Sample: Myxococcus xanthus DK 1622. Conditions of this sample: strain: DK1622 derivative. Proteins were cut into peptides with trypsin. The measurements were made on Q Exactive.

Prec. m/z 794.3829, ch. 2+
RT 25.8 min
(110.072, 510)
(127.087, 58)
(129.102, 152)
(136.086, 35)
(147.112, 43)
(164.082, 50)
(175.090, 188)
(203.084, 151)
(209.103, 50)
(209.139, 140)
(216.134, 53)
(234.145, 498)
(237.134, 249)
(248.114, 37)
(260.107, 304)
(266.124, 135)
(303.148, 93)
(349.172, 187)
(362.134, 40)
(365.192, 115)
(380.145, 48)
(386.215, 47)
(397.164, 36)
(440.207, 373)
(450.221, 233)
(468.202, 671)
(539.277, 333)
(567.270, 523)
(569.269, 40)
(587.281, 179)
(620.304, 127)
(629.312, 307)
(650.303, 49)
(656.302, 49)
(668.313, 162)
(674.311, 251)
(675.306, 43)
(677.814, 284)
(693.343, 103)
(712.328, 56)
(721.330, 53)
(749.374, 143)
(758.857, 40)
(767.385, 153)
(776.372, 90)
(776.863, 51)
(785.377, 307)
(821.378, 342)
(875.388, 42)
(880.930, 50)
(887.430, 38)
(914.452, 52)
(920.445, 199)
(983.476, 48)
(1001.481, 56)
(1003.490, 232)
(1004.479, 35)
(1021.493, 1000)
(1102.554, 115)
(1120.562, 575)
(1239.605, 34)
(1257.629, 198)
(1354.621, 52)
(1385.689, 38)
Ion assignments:
110.072	imm(H)
129.102	y1-18
147.112	y1
175.090	a2
203.084	b2
209.103	int(AH)
209.139	int(HV-28)
216.134	y2-18
234.145	y2
237.134	int(HV)
260.107	b3
266.124	int(GAH)
349.172	y3
365.192	int(GAHV)
397.164	int(MGAH)
440.207	a5
450.221	y4
468.202	b5
539.277	a6
567.270	b6
569.269	y5-18
587.281	y5
620.304	b12^2+
629.312	y11^2+
650.303	b7-18
656.302	y6-18
668.313	b7
674.311	y6
677.814	b13^2+
693.343	y13^2+
712.328	b14-18^2+
721.330	b14^2+
749.374	b8-18
758.857	y14^2+
767.385	b8
785.377	prec-18^2+
821.378	y7
914.452	b9
920.445	y8
983.476	b10-18
1001.481	b10
1003.490	y9-18
1004.479	y9-17
1021.493	y9
1102.554	y10-18
1120.562	y10
1239.605	b12
1257.629	y11
1354.621	b13
1385.689	y13
Ranking:
#1 AMGAHVTVFSHTDSK (prob. 0.99)
PTMs: none | Formula: C68H106N20O22S | Calculated monoisotopic mass: 1586.7511 Da | Share of listed intensity explained: 93% | Protein match: Oxidoreductase, zinc-binding dehydrogenase family (MXAN_7323, Q1CVY7) | Residues: 197-211 | Taxon: Myxococcus xanthus | Neutral mass: 1586.751 Da | Order not shown by the fragments: none